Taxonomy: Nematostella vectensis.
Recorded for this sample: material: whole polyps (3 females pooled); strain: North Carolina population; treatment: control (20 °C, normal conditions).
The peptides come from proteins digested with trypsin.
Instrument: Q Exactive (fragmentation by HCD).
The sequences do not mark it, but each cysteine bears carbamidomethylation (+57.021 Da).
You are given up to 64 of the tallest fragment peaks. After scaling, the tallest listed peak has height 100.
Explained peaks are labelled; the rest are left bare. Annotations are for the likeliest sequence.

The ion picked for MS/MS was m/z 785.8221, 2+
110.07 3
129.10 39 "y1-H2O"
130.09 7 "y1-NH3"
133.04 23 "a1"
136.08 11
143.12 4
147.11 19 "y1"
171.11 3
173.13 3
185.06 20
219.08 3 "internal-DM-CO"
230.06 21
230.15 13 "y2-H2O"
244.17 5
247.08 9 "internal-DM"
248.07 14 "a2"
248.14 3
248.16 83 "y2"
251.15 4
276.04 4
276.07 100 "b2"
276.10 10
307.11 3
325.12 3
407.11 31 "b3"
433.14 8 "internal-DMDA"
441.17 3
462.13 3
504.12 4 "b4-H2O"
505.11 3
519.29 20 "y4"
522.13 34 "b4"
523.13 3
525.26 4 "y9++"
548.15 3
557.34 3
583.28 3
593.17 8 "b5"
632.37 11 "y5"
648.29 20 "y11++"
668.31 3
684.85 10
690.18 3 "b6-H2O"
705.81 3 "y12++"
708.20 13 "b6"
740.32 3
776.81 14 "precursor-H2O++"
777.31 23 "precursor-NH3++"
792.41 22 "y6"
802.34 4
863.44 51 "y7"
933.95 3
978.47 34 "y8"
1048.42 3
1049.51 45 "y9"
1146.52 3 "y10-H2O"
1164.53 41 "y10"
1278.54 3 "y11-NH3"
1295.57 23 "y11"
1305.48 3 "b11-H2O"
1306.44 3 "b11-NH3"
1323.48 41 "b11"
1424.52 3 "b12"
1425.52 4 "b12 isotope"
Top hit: CDMDADACIRDTK - high
Mods: only the fixed ones
Theoretical neutral mass: 1569.6222 Da
Share of listed intensity explained: 85%
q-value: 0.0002
Protein's organism: Nematostella vectensis
Observed mass: 1569.630 Da